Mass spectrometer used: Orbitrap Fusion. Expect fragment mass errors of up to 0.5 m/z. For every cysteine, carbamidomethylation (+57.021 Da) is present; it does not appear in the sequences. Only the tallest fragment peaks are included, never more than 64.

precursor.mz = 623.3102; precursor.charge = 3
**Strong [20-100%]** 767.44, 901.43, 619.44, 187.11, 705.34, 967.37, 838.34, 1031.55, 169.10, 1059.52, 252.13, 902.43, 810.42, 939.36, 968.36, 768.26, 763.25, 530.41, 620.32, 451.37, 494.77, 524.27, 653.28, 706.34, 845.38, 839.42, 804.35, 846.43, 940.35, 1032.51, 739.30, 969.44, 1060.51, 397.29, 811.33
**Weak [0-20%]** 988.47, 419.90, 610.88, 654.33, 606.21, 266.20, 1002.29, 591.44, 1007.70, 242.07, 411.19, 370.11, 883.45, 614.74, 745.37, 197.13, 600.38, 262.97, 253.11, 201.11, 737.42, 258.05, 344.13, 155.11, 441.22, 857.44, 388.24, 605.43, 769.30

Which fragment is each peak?
155.11 = y1, 705.34 = y6, 804.35 = y7, 901.43 = y8, 451.37 = y8(2+), 524.27 = b4, 653.28 = b5, 767.44 = b6, 838.34 = b7, 419.90 = b7(2+), 967.37 = b8, 610.88 = b11(2+), 857.44 = b15(2+), 883.45 = y8-H2O, 252.13 = a2, 739.30 = a6, 706.34 = y6 M+1, 768.26 = b6 M+1, 839.42 = b7 M+1, 902.43 = y8 M+1, 968.36 = b8 M+1

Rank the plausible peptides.
LR[Label:13C(6)15N(4)]EDENAEPVGTTYQK[Label:13C(6)15N(2)] [confident, 99%]

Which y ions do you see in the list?
y1, y6, y7 and y8.

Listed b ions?
b4, b5, b6, b7, b8, b11 and b15.

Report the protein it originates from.
Drebrin (DBN1, Q16643), residues 150 to 165.